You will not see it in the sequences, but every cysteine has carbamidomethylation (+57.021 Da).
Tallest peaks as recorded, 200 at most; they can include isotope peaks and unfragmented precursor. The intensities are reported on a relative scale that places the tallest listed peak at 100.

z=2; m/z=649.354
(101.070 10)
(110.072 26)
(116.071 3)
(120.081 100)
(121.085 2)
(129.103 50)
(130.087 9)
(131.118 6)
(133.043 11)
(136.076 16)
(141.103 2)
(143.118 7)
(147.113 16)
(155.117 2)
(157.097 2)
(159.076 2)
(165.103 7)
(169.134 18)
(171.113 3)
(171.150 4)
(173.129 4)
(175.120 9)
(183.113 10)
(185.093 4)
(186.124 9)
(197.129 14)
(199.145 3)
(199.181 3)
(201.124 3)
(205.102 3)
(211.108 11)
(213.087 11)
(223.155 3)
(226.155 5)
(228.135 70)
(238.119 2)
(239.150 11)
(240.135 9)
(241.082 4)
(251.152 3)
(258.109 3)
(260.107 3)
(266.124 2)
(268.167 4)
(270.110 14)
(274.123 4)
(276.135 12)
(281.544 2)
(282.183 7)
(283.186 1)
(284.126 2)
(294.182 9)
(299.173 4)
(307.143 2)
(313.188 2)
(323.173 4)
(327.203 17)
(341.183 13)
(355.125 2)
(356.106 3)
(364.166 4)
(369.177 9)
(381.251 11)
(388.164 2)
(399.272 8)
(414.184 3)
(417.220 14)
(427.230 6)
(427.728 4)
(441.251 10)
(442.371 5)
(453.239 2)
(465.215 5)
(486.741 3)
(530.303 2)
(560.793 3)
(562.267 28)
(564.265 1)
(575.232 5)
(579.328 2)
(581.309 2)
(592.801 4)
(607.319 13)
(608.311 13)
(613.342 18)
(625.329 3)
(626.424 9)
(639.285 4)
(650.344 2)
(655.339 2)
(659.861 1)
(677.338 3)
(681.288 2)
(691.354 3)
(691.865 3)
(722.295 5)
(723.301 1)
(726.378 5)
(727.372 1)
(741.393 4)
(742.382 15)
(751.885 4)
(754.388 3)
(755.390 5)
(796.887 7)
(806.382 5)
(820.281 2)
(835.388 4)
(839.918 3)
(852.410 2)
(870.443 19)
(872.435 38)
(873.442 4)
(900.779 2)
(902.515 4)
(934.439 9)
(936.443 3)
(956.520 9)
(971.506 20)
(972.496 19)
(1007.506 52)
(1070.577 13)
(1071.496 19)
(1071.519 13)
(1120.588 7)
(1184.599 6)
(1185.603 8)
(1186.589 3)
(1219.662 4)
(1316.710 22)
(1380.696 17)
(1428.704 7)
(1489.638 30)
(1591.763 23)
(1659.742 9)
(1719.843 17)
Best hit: INVVMQTAFFK (0.99)
Modified residues: none | Elemental formula: C61H96N14O15S | Intensity explained: 32% | Cleavages seen: 8 of 10 | Residues whose order the peaks leave open: I1-N2, T7-A8
Annotated peaks:
  120.081 immonium F
  228.135 b2+
  129.103 y1-H2O+
  872.435 y7+
  971.506 y8+
  613.342 y5+
  327.203 b3+
  147.113 y1+
  1070.577 y9+
  211.108 b2-NH3+
  441.251 y3+
  101.070 immonium Q
  294.182 y2+
  130.087 y1-NH3+
  741.393 y6+
  873.442 y7+ isotope
  313.188 int(NVV)
  121.085 immonium F isotope

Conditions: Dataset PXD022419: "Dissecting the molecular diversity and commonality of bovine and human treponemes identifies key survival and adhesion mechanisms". Conditions of this sample: organism: Treponema sp. T19; material: cell pellet. Cleavage enzyme: trypsin. Acquisition instrument: Q Exactive.